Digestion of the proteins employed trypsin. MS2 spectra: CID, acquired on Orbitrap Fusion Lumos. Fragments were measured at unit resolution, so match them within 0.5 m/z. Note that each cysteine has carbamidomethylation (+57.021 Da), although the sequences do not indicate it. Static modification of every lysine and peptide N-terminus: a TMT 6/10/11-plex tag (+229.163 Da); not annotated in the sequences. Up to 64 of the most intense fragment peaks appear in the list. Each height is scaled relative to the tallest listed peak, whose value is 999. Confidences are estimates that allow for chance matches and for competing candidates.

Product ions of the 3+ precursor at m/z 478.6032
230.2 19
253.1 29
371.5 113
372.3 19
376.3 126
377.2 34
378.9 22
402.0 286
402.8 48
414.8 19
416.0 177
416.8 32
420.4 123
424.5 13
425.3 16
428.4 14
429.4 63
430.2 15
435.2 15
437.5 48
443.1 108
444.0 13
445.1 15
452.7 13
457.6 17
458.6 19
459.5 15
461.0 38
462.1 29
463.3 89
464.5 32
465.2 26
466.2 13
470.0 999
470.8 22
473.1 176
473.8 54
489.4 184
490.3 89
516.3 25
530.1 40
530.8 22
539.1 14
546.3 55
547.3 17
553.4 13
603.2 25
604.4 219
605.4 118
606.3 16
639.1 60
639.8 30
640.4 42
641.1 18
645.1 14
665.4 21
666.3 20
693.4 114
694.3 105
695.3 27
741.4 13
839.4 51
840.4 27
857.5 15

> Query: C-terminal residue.
Lysine [K].

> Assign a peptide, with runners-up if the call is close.
1) VGCFHDLK: 0.98

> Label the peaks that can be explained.
371.5 is y4++, 376.3 is y1, 377.2 is y1 13C, 416.0 is b5++, 489.4 is y2, 546.3 is b3, 547.3 is b3 13C, 604.4 is y3, 693.4 is b4

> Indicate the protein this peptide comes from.
Protein PTHB1 (Bbs9, Q811G0), residues 335 to 342.

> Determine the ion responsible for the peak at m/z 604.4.
At m/z 604.4: y3, corresponding to the last 3 residues (DLK), charge 1+.

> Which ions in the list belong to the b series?
b3, b4 and b5.